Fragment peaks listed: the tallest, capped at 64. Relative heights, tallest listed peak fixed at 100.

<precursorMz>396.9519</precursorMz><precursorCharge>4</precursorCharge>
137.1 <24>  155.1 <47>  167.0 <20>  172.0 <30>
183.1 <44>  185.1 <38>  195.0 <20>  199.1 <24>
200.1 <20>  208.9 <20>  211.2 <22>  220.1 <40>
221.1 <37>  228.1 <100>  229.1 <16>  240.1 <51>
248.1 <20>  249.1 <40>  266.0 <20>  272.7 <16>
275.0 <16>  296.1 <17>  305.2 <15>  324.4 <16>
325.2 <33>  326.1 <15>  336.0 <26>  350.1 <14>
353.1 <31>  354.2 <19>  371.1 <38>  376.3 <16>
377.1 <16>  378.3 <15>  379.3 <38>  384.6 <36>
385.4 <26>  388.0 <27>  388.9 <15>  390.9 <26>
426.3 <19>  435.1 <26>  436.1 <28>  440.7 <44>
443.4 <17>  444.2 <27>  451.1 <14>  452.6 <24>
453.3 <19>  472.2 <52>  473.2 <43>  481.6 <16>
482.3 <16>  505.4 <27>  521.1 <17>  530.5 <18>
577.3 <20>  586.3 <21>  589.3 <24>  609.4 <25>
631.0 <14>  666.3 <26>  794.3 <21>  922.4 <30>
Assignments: [(185.1, "y1 +R[+10.0083]"), (371.1, "y3 +GE"), (472.2, "y4 +T"), (609.4, "y5 +H"), (305.2, "y5^2+"), (666.3, "y6 +G"), (794.3, "y7 +Q"), (922.4, "y8 +Q"), (530.5, "y9^2+ +H"), (172.0, "b2 +GN"), (155.1, "b2-NH3")]
Putative peptide: GNLIQHQQGHTGER[+10.0083] 99%
Modified residues: a heavy SILAC label on R14
Chemical formula: C58[13C]6H103N21[15N]4O22
Theoretical neutral mass: 1583.7792 Da
Explained intensity: 20%
Observed mass: 1583.778 Da

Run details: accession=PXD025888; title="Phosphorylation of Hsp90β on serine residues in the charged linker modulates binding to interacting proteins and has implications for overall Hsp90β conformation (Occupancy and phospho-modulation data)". Species of origin: Homo sapiens. Instrument | Orbitrap Fusion. Fragment masses are of low resolution, good to about 0.5 m/z.